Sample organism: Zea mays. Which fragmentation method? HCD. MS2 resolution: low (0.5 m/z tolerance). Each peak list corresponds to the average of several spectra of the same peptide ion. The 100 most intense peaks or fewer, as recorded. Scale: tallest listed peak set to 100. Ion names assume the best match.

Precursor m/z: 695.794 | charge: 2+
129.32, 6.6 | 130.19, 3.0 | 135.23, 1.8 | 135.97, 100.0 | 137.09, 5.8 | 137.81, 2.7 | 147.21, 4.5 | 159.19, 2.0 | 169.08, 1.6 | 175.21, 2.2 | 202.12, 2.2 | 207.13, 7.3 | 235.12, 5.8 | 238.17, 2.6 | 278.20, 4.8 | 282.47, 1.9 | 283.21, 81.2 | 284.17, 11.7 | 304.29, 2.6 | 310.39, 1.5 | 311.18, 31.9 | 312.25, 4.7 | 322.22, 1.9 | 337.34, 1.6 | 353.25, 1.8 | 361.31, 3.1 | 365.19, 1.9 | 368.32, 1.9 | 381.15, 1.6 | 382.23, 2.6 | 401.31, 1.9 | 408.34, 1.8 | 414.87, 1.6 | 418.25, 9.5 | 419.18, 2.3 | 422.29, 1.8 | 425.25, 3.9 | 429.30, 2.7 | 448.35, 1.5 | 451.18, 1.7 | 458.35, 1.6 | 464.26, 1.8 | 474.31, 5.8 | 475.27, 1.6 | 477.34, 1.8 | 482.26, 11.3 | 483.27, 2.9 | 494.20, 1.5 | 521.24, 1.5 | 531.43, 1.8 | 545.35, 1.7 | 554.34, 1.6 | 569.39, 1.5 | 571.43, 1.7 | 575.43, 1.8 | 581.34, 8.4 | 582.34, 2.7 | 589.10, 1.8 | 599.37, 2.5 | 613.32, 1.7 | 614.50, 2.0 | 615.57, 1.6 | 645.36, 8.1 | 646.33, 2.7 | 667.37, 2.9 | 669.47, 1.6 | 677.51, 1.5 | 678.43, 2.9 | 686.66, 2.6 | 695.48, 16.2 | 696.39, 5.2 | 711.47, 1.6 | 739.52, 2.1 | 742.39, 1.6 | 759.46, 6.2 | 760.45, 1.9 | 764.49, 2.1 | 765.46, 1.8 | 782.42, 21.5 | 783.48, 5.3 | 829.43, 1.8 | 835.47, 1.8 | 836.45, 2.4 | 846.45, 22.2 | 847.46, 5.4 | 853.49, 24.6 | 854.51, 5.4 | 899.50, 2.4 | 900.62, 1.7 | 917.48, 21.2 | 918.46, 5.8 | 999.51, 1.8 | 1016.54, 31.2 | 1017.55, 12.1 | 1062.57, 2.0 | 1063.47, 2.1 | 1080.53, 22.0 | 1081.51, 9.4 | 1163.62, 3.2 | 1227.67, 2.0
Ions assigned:
147.21,y1
278.20,y2
425.25,y3
482.26,y4
645.36,y5
759.46,y6
846.45,y7
917.48,y8
1080.53,y9
311.18,b2
474.31,b3
899.50,y8-H2O
1062.57,y9-H2O
1063.47,y9-NH3
283.21,a2
475.27,b3 M+1
483.27,y4 M+1
646.33,y5 M+1
760.45,y6 M+1
847.46,y7 M+1
900.62,y8-H2O M+1
918.46,y8 M+1
1081.51,y9 M+1
Candidate: YFYASNYGM(ox)MK, 95%; YFYASNYGMM(ox)K, 5%
The site of the modification is ambiguous.
Modifications: oxidation on M9 | Calculated mass: 1389.5733 Da | Bonds covered: 9 of 10 | Residues the ladder does not order: Y1-F2